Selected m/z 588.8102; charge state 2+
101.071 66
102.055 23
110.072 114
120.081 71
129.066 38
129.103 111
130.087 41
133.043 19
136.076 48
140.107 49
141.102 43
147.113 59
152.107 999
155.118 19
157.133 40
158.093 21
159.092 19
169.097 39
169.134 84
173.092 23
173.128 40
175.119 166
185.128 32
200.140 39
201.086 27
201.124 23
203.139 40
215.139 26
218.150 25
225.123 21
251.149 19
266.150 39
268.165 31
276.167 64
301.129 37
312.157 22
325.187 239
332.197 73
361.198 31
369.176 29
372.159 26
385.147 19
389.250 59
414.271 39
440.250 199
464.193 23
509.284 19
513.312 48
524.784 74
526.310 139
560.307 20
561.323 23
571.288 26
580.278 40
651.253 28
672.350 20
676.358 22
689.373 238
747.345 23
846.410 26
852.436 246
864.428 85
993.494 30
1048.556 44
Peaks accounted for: 852.436 = y6+, 325.187 = b3+, 689.373 = y5+, 175.119 = y1+, 526.310 = y4+, 110.072 = imm(H), 524.784 = y7++, 101.071 = a2+, 276.167 = y2+, 389.250 = y3+, 136.076 = imm(Y), 1048.556 = y7+, 129.066 = b2+, 464.193 = int. YYH, 158.093 = y1-NH3+, 672.350 = y5-NH3+, 560.307 = y8++, 509.284 = y4-NH3+
Rank 1: GAK(+68.03)YYHITR (confidence 99%)
PTMs: crotonylation on K3; Formula: C55H81N15O14; Calculated monoisotopic mass: 1175.6087 Da; Precursor mass error: -2.5 ppm; Matched intensity: 37%; Backbone bonds with an ion: 8 of 8; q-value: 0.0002; Protein match: Protein YdgH (ydgH, P76177); Observed mass: 1175.606 Da

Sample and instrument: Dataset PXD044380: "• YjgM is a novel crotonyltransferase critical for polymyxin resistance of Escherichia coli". Species: Escherichia coli. Whole-cell protein digested with trypsin; crotonyl-lysine peptides enriched with anti-crotonyl resin; nanoLC on a 15 cm C18 column with a 40 min gradient; NSI Q Exactive Plus MS/MS. The sample: material: whole-cell protein; genotype: wild type; extract: crotonyl-lysine peptide enrichment. Protein digestion was performed with trypsin. Spectra were acquired by HCD fragmentation.